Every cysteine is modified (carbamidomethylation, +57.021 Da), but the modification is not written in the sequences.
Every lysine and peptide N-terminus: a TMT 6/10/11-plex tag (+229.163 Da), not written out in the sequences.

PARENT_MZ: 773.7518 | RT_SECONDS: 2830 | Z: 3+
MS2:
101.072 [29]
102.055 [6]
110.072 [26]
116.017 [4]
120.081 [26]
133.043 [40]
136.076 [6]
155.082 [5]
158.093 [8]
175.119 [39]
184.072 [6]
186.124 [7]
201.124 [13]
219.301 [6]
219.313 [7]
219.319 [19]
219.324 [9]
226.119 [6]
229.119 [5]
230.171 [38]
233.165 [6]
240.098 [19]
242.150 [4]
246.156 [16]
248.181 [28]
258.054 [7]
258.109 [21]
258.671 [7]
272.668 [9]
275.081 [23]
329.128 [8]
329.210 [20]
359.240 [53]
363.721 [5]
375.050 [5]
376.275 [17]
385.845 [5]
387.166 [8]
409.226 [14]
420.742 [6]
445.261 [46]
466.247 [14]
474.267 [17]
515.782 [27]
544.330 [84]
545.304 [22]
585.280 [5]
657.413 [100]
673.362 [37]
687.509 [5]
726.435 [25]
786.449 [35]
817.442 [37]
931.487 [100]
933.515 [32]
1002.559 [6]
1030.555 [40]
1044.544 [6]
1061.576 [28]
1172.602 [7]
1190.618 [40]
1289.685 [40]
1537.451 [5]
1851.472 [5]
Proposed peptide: NTVLCNVVEQFLQADLAR
How sure: 0.99
Close rivals: none
Matched intensity: 75%
Bonds covered: 16 of 17
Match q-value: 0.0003
Source protein: E3 ubiquitin/ISG15 ligase TRIM25 (TRIM25, Q14258)
Protein's organism: Homo sapiens
Neutral mass: 2318.234 Da
Ion assignments: 101.07 immonium Q; 102.06 immonium E; 120.08 immonium F; 133.04 immonium C(cam); 158.09 y1-17; 175.12 y1; 201.12 int. TV; 229.12 int. VE; 230.17 intact tag; 240.10 int. EQ-18; 242.15 int. LQ; 246.16 y2; 258.11 int. EQ; 275.08 int. CN; 359.24 y3; 445.26 b2; 474.27 y4; 544.33 b3; 545.30 y5; 657.41 b4; 673.36 y6; 786.45 y7; 817.44 b5; 931.49 b6; 933.52 y8; 1002.56 a7; 1030.56 b7; 1044.54 y9-17; 1061.58 y9; 1172.60 y10-18; 1190.62 y10; 1289.69 y11

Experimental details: Sample organism: Homo sapiens. The protease here was trypsin. Fragmentation = HCD.